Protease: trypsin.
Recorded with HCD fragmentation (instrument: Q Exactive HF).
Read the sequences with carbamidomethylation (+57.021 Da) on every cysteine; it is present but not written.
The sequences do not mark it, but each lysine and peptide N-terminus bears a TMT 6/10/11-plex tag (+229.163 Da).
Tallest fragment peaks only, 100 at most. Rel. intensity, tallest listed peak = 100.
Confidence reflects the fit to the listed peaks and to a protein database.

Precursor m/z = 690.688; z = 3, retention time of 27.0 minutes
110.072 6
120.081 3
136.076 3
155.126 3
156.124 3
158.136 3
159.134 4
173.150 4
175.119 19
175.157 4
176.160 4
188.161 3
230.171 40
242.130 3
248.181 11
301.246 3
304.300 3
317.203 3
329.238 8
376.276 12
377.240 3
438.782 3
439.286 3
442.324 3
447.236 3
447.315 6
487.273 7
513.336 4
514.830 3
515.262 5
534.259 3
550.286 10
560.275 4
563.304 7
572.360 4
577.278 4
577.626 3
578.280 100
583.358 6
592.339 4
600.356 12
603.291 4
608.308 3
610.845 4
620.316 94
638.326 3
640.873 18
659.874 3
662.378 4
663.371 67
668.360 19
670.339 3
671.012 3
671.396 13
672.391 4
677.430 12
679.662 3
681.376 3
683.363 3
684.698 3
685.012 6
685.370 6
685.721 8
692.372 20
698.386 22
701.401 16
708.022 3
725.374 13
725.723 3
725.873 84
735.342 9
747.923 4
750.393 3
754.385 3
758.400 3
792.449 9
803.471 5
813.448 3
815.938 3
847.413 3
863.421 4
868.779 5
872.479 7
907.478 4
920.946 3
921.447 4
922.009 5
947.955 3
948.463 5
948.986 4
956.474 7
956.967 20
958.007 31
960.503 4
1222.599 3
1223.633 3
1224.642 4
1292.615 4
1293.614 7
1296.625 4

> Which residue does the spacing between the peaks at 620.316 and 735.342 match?
Gap 115.026: aspartate (D), residue mass 115.027.

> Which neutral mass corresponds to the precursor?
2069.042 Da, the result of (m/z minus 1.00728) times 3.

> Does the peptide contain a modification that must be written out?
No, none to report.

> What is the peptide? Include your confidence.
FGEYHKDDPNSFR
Certainty: 99%

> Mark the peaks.
y5 (620.316) | b8(2+) (725.873) | tag ion (230.171) | y1 (175.119) | b7(2+) (668.360) | int. HKDD (725.374) | y6 (735.342) | b3 (563.304) | int. KDDP (685.370) | p-NH3(3+) (685.012) | imm. H (110.072) | b12(2+) (948.463) | b5 (863.421) | y5-NH3 (603.291) | b6(2+) (610.845) | y10(2+) (754.385) | y12(2+) (847.413) | imm. Y (136.076) | b1 (377.240) | imm. F (120.081)